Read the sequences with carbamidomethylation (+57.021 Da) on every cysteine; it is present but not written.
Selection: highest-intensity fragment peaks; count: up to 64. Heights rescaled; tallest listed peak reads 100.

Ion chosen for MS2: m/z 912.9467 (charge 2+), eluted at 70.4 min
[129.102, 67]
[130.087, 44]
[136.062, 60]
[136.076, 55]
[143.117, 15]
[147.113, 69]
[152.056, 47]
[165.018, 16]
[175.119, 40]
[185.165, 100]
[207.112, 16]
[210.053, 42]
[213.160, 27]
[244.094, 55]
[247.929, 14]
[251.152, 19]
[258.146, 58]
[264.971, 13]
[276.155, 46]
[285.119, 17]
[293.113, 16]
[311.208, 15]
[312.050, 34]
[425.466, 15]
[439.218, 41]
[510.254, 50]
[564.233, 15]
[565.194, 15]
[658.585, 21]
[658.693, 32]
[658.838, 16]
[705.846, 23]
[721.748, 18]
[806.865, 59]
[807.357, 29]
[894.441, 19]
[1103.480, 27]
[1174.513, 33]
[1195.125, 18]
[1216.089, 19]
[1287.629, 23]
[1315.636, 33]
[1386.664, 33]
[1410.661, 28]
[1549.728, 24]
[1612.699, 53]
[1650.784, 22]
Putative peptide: LVSDCEQDRLVAYEK, 99%
Elemental formula: C77H125N21O28S
Matched intensity: 57%
Cleavages seen: 7 of 14
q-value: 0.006
Protein: MPN domain-containing protein (CELE_F25H2.4, Q93568)
Location: 118-132
Protein's organism: Caenorhabditis elegans
Neutral mass: 1823.879 Da
Peak annotations: 147.11 (y1); 276.16 (y2); 439.22 (y3); 510.25 (y4); 1410.66 (y11); 705.85 (y11++); 806.87 (y13++); 213.16 (b2); 1103.48 (b9); 1315.64 (b11); 1386.66 (b12); 1549.73 (b13); 129.10 (y1-H2O); 130.09 (y1-NH3); 258.15 (y2-H2O); 185.17 (a2); 1287.63 (a11); 244.09 (internal-QD); 293.11 (internal-YE); 136.08 (Y immonium)

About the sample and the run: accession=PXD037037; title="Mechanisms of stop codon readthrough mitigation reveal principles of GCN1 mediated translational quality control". Organisms in this study: Caenorhabditis elegans and Homo sapiens. Cleaved with trypsin. Fragmentation by HCD; spectra measured on Q Exactive HF.